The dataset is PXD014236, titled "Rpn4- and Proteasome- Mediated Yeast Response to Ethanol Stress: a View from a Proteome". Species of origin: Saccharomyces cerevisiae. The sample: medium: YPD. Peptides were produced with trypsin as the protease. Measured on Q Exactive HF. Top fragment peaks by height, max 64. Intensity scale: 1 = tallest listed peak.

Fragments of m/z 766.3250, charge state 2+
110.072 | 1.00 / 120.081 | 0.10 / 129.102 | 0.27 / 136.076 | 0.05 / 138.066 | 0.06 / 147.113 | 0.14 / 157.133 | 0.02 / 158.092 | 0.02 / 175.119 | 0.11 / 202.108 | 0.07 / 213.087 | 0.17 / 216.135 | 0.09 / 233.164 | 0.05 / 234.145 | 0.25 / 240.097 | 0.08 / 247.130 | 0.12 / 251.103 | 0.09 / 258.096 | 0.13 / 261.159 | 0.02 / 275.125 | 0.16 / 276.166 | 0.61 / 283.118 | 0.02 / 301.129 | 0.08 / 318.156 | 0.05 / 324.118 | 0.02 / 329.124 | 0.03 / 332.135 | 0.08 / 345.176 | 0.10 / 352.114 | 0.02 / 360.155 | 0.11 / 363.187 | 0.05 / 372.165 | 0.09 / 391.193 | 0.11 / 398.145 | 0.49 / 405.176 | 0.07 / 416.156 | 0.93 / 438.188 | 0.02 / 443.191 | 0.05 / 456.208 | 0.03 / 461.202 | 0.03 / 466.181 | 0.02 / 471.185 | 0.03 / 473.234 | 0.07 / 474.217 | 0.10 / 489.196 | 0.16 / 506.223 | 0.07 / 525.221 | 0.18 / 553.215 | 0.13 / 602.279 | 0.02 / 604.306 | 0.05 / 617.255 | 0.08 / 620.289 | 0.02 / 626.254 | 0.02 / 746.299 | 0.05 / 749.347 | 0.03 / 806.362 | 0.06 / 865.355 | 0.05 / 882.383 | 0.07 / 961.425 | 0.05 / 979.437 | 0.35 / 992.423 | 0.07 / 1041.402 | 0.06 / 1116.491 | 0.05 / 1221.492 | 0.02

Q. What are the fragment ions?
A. 110.072 immonium H, 416.156 b3, 398.145 b3-18, 979.437 y8, 129.102 y1-18, 234.145 y2, 525.221 a4, 213.087 internal-PD, 489.196 internal-PDFE, 275.125 internal-HH, 147.113 y1, 553.215 b4, 247.130 internal-HH-28, 360.155 internal-PDF, 474.217 y4-17, 120.081 immonium F, 345.176 y3-18, 251.103 a2, 216.135 y2-18, 301.129 internal-YH, 617.255 internal-PDFEQ, 882.383 y7, 473.234 y4-18, 405.176 internal-FEQ, 1041.402 b8, 746.299 internal-PDFEQE, 1116.491 y9, 363.187 y3, 865.355 y7-17, 961.425 y8-18, 136.076 immonium Y, 749.347 y6-18, 438.188 internal-YHH, 620.289 y5, 602.279 y5-18

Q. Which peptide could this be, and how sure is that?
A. DYHHPDFEQESK
Chance of being right: 0.99
Runners-up: none

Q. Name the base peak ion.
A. m/z: 110.072 | Ion: immonium H | Description: the immonium ion of histidine